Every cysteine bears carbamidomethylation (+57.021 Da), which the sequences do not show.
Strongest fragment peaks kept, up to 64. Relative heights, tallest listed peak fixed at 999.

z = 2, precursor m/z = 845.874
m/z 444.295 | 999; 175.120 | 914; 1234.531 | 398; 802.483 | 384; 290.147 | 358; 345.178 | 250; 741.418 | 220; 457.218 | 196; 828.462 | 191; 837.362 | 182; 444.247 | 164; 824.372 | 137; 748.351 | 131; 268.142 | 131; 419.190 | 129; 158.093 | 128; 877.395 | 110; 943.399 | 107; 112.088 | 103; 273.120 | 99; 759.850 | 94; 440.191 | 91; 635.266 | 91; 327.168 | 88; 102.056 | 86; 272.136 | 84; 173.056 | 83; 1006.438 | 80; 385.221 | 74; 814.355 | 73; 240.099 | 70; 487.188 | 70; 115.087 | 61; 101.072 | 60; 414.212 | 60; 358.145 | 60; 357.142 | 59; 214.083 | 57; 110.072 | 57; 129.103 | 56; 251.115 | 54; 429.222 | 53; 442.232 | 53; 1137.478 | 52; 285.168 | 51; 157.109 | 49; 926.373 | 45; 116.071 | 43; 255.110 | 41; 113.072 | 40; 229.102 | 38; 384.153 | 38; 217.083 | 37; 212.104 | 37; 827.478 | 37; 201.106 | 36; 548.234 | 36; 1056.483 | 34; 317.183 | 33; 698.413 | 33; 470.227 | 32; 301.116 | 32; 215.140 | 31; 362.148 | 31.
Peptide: (+43.01)-EQRPMEELSEEDR (0.99)
Modifications: carbamylation on the N-terminus
Calculated mass: 1689.7264 Da
Explained intensity: 54%
Backbone bonds with an ion: 12 of 12
Observed mass: 1689.733 Da
Stretches of unproven order: none
Fragment ions: 175.120 (y(1)+); 290.147 (y(2)+); 419.190 (y(3)+); 548.234 (y(4)+); 635.266 (y(5)+); 748.351 (y(6)+); 877.395 (y(7)+); 1006.438 (y(8)+); 1137.478 (y(9)+); 1234.531 (y(10)+); 759.850 (y(12)++); 173.056 (b(1)+); 301.116 (b(2)+); 457.218 (b(3)+); 814.355 (b(6)+); 943.399 (b(7)+); 1056.483 (b(8)+); 157.109 (y(1)-H2O+); 158.093 (y(1)-NH3+); 272.136 (y(2)-H2O+); 440.191 (b(3)-NH3+); 926.373 (b(7)-NH3+); 273.120 (a(2)+); 429.222 (a(3)+); 837.362 (precursor-NH3++); 201.106 (internal PM-CO); 217.083 (internal SE); 229.102 (internal PM); 285.168 (internal QR); 358.145 (internal PME); 487.188 (internal PMEE); 101.072 (imm Q); 102.056 (imm E); 112.088 (imm R-NH3)

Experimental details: Sample source (organism): Homo sapiens. Digestion: trypsin. The data were collected using HCD fragmentation.